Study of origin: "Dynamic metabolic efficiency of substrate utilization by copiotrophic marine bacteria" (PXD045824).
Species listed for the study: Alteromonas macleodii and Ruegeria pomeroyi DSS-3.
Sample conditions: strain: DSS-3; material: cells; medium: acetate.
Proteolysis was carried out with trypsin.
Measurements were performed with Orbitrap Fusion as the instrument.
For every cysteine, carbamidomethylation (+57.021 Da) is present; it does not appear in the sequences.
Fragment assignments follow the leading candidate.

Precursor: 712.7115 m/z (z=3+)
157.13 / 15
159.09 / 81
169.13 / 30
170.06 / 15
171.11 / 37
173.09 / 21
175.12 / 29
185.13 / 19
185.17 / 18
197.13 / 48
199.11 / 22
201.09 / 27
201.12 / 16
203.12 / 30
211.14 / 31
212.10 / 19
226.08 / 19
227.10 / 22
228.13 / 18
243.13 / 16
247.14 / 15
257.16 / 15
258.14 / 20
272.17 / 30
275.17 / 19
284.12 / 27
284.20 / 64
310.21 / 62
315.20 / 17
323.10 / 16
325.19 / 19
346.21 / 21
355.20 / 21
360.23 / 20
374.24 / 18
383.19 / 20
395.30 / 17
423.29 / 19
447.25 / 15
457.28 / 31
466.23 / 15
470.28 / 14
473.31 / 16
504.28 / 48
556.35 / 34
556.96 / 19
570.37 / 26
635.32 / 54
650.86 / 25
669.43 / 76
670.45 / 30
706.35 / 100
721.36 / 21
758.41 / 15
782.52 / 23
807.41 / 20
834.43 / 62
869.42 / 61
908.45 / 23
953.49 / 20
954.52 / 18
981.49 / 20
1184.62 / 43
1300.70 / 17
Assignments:
m/z 275.17: y2
m/z 346.21: y3
m/z 447.25: y4
m/z 504.28: y5
m/z 635.32: y6
m/z 706.35: y7
m/z 869.42: y8
m/z 211.14: b2
m/z 310.21: b3
m/z 423.29: b4
m/z 570.37: b5
m/z 669.43: b6
m/z 782.52: b7
m/z 257.16: y2-H2O
m/z 258.14: y2-NH3
m/z 395.30: a4
m/z 360.23: internal-VIF
m/z 457.28: internal-PVIF
m/z 473.31: internal-IFVI
m/z 556.35: internal-PVIFV
Suggested sequence: LPVIFVIENNQYAMGTAQK
Reliability: confident, 99%
Mods: none
Probably co-isolated: GIIWPEGVTPFHCGIVNLK/3 at m/z 713.04, with b2 171.11, b3 284.20, y3 374.24, b4 470.28, y10 1184.62